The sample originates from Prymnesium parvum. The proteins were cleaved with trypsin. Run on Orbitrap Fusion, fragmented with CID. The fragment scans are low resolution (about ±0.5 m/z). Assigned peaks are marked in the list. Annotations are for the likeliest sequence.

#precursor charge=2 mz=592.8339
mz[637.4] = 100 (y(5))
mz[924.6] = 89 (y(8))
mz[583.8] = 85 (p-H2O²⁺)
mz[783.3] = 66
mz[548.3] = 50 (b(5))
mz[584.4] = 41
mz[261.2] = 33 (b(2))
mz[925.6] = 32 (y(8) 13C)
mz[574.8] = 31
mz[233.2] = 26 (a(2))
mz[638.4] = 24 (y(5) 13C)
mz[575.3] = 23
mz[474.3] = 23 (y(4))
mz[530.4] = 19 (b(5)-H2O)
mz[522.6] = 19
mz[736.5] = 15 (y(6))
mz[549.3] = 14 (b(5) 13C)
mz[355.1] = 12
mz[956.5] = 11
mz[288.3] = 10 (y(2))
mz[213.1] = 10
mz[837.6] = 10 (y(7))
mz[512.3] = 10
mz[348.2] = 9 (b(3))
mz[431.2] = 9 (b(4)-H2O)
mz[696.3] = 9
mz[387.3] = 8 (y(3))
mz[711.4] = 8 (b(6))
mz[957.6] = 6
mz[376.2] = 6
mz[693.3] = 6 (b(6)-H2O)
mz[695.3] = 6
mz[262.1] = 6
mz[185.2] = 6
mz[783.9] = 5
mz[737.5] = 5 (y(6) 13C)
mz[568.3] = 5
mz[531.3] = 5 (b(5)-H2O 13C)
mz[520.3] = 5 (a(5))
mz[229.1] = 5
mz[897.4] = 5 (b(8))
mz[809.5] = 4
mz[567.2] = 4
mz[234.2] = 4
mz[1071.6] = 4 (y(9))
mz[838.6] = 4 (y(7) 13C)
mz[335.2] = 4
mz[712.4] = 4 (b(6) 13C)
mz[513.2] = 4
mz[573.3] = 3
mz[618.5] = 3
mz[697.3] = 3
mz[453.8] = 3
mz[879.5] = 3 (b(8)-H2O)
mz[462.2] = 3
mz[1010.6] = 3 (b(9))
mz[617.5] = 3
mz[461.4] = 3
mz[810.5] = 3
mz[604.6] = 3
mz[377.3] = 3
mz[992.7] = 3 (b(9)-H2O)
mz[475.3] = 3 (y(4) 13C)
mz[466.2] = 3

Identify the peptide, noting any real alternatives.
IFSTVYSVLR [99%]

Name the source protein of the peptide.
Solute carrier family 35 member B1 (AB1Y20_015239, A0AB34JX87), residues 279 to 288.

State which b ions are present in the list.
b2, b3, b5, b6, b8 and b9.

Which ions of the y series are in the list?
y2, y3, y4, y5, y6, y7, y8 and y9.

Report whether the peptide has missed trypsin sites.
None present.